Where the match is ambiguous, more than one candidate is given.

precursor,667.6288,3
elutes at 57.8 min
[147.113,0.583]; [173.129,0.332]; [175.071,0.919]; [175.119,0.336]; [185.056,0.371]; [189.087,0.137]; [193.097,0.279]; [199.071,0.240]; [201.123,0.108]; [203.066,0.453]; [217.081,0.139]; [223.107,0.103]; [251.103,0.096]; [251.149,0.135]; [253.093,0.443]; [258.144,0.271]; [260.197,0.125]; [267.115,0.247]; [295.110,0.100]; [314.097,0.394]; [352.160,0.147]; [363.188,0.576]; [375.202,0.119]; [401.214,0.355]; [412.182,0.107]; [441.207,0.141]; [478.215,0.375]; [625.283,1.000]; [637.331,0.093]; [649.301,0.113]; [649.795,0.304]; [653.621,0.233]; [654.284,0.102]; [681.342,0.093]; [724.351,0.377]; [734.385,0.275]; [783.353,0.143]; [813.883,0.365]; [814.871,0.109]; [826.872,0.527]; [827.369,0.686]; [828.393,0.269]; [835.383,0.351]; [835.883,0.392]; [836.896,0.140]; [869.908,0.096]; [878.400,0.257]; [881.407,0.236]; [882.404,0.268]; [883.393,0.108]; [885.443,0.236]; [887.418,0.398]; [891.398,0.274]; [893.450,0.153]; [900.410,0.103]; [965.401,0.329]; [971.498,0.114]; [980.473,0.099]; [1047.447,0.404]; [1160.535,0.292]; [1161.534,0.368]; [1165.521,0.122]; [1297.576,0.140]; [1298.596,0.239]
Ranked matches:
  DSESNK(carb)HLC(cam)YVFDSEK (confidence 60%)
  (carb)-DSESNKHLC(cam)YVFDSEK (confidence 40%)
Too few site-determining ions to place the modification firmly.
Source protein: PTB domain-containing engulfment adapter protein 1 (GULP1, Q9UBP9)
Taxon: Homo sapiens
Observed mass: 1999.865 Da
Annotation (top candidate):
y1 147.11
y3 363.19
y4 478.22
y5 625.28
y6 724.35
y7 887.42
y8 1047.45
y9 1160.54
y10 1297.58
y10 2+ 649.30
y13 2+ 835.38
b2 203.07
y2-H2O 258.14
y12-NH3 2+ 783.35
y13-NH3 2+ 826.87
y14-NH3 2+ 891.40
b2-H2O 185.06
b3-H2O 314.10
a2 175.07
int. SE-CO 189.09
int. SE-H2O 199.07
int. SE 217.08
int. HL 251.15
y13-NH3 2+ isotope 827.37
y13 2+ isotope 835.88
y9 isotope 1161.53

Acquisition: The biological material was derived from Homo sapiens. The sample: strain: LoVo. Cleavage enzyme: trypsin. For these spectra the fragmentation method was HCD.